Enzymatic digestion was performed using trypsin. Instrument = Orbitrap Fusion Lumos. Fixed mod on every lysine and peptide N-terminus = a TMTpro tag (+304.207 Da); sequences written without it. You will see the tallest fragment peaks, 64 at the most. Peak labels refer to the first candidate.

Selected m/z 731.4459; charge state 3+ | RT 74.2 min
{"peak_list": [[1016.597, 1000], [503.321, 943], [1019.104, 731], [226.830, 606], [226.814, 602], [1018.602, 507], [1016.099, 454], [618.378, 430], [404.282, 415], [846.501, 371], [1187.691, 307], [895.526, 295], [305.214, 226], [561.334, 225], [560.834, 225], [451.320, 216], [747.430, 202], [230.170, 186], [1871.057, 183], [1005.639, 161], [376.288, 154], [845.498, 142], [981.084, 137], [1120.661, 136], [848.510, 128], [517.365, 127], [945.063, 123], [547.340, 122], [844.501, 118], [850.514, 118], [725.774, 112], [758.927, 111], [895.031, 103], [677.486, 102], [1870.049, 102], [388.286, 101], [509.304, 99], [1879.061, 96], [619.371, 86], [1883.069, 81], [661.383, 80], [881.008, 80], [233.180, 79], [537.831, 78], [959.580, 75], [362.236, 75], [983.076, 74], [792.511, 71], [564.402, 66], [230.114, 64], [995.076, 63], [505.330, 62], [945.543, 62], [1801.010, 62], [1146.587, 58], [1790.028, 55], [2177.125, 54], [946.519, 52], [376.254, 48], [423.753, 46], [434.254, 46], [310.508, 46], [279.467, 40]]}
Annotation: 451.320 is y1; 564.402 is y2; 677.486 is y3; 792.511 is y4; 1005.639 is y6; 503.321 is y6++; 1120.661 is y7; 560.834 is y7++; 844.501 is y13++; 895.031 is y14++; 404.282 is b1; 505.330 is b2; 619.371 is b4; 747.430 is b5; 846.501 is b6; 959.580 is b7; 1187.691 is b9; 376.288 is a1; 725.774 is parent-NH3+++; 305.214 is intact tag; 561.334 is y7++ 13C
Call: VTGGQVLLN[Deamidated]GRDILK, probability 99%
Calculated monoisotopic mass: 2191.3185 Da; Precursor mass error: -1.2 ppm; Intensity explained: 36%; Backbone bonds with an ion: 12 of 14; Neutral mass: 2191.316 Da; Order taken from the database: G10-R11